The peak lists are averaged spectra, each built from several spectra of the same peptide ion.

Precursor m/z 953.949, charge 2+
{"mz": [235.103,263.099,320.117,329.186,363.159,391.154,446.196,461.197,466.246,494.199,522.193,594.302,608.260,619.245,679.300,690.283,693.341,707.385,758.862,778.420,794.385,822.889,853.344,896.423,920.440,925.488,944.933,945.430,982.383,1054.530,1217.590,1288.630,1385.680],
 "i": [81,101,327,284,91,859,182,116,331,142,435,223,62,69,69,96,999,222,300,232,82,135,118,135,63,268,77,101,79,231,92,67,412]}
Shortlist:
1) DFGAMPAYEFALQHPGR (prob. 0.99)
Chemical formula: C87H123N23O24S
Intensity explained: 97%
Cleavages seen: 14 of 16
Residues the ladder does not order: P15-R17
Matched peaks:
m/z 329.19: y3+
m/z 466.25: y4+
m/z 594.30: y5+
m/z 707.39: y6+
m/z 778.42: y7+
m/z 925.49: y8+
m/z 1054.53: y9+
m/z 1217.59: y10+
m/z 1288.63: y11+
m/z 1385.68: y12+
m/z 693.34: y12++
m/z 758.86: y13++
m/z 794.39: y14++
m/z 822.89: y15++
m/z 896.42: y16++
m/z 263.10: b2+
m/z 320.12: b3+
m/z 391.15: b4+
m/z 522.19: b5+
m/z 619.25: b6+
m/z 690.28: b7+
m/z 853.34: b8+
m/z 982.38: b9+
m/z 235.10: a2+
m/z 363.16: a4+
m/z 494.20: a5+
m/z 944.93: parent-H2O++
m/z 945.43: parent-NH3++
m/z 461.20: internal-PAYE
m/z 608.26: internal-PAYEF
m/z 679.30: internal-PAYEFA

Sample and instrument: This sample is of Zea mays origin. Dissociation method: CID.